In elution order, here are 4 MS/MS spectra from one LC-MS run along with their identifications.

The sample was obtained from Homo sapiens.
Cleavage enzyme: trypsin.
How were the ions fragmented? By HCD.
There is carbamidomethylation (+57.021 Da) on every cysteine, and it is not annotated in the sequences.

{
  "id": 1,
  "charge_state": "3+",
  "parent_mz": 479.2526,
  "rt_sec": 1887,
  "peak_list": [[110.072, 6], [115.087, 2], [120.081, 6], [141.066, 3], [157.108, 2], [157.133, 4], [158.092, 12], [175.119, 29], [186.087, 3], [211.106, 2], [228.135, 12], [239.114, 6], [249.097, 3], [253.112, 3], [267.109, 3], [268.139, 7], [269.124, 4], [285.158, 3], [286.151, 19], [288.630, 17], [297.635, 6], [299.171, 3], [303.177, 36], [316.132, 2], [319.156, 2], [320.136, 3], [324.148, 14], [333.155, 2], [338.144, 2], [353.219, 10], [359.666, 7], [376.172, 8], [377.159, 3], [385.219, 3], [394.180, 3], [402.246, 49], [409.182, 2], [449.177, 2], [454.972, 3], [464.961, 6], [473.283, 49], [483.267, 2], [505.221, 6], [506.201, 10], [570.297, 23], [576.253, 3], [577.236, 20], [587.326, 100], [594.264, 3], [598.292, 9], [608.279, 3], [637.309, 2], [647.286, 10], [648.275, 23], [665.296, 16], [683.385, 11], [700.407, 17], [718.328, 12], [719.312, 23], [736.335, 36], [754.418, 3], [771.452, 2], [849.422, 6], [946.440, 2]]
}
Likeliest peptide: QQHEAAALNAVQR, firm, 99%
Matched intensity: 90%
Interpreted peaks:
175.12  y1
303.18  y2
402.25  y3
473.28  y4
587.33  y5
700.41  y6
771.45  y7
394.18  b3
594.26  b5
297.64  b5++
665.30  b6
333.16  b6++
736.34  b7
849.42  b8
157.11  y1-H2O
158.09  y1-NH3
286.15  y2-NH3
385.22  y3-NH3
570.30  y5-NH3
683.39  y6-NH3
754.42  y7-NH3
239.11  b2-H2O
376.17  b3-H2O
377.16  b3-NH3
505.22  b4-H2O
506.20  b4-NH3
253.11  b4-H2O++
576.25  b5-H2O
577.24  b5-NH3
288.63  b5-H2O++
647.29  b6-H2O
648.28  b6-NH3
324.15  b6-H2O++
718.33  b7-H2O
719.31  b7-NH3
359.67  b7-H2O++
946.44  b9-NH3
637.31  a6
186.09  NA internal
228.14  LN internal
249.10  HE-H2O internal
267.11  HE internal
299.17  ALN internal
320.14  HEA-H2O internal
338.14  HEA internal
409.18  HEAA internal
110.07  immonium H

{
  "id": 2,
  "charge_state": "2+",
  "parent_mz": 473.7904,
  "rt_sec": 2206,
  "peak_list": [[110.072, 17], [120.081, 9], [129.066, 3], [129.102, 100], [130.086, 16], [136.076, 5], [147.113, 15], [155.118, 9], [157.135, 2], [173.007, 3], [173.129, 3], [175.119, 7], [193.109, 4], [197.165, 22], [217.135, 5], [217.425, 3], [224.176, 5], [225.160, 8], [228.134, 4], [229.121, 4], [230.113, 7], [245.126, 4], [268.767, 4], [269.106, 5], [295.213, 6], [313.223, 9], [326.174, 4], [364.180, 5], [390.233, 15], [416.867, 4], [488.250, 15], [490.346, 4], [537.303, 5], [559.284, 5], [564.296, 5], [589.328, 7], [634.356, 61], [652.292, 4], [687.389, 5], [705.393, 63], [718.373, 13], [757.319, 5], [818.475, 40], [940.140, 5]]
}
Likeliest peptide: KLAPFSGVK, firm, 99%
Matched intensity: 69%
Interpreted peaks:
147.11  y1
390.23  y4
537.30  y5
634.36  y6
705.39  y7
818.48  y8
313.22  b3
129.10  y1-H2O
130.09  y1-NH3
687.39  y7-H2O
224.18  b2-H2O
225.16  b2-NH3
295.21  b3-H2O
488.25  PFSGV internal
120.08  immonium F

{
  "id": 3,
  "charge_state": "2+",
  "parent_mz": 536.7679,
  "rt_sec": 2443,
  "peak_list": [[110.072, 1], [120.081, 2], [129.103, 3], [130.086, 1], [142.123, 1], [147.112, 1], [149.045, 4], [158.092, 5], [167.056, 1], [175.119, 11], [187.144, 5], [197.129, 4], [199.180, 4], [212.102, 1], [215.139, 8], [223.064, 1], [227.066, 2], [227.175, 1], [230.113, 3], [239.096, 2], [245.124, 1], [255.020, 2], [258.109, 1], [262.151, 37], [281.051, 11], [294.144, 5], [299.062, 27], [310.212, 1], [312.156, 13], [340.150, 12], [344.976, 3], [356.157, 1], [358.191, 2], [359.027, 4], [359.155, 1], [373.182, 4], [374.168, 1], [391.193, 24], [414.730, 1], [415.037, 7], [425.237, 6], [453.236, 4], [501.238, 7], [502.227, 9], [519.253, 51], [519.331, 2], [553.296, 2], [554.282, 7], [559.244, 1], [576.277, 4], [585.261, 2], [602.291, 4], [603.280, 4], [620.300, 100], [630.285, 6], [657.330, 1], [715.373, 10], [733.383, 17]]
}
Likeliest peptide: [Gln->pyro-Glu]-QDILTQESR, firm, 99%
Matched intensity: 78%
Interpreted peaks:
175.12  y1
262.15  y2
391.19  y3
519.25  y4
620.30  y5
733.38  y6
227.07  b2
340.15  b3
453.24  b4
554.28  b5
158.09  y1-NH3
245.12  y2-NH3
373.18  y3-H2O
374.17  y3-NH3
501.24  y4-H2O
502.23  y4-NH3
602.29  y5-H2O
715.37  y6-H2O
358.19  y6-H2O++
414.73  y7-H2O++
312.16  a3
425.24  a4
187.14  LT-CO internal
197.13  LT-H2O internal
199.18  IL-CO internal
212.10  TQ-H2O internal
215.14  LT internal
227.18  IL internal
230.11  TQ internal
258.11  QE internal
359.16  TQE internal

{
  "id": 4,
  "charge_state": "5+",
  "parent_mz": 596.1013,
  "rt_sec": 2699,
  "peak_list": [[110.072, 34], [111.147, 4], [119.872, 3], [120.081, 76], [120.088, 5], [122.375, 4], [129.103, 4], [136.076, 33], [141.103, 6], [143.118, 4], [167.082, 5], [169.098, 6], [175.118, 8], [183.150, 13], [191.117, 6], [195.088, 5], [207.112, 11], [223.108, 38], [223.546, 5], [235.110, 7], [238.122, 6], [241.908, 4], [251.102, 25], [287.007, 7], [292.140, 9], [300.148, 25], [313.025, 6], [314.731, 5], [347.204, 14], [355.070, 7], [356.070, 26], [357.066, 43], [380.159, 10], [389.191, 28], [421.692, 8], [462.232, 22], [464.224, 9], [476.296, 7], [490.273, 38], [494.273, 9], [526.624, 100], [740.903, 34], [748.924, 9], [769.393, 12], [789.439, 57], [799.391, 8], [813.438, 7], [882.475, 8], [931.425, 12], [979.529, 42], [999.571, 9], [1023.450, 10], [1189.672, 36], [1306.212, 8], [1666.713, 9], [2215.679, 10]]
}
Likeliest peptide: ASPHAPDPSAFSYAPPGHPLPLGLHDTAR, good, 90%
Matched intensity: 75%
Interpreted peaks:
175.12  y1
347.20  y3
462.23  y4
300.15  y5++
769.39  y7
882.48  y8
979.53  y9
490.27  y9++
1189.67  y11
740.90  y14++
494.27  y14+++
789.44  y15++
526.62  y15+++
464.22  b5
931.43  b10
223.11  y4-NH3++
238.12  b3-H2O
421.69  b9-H2O++
141.10  AP-CO internal
169.10  AP internal
195.09  GH internal
207.11  FS-CO internal
235.11  FS internal
251.10  SY internal
292.14  PGH internal
389.19  PPGH internal
110.07  immonium H
120.08  immonium F
136.08  immonium Y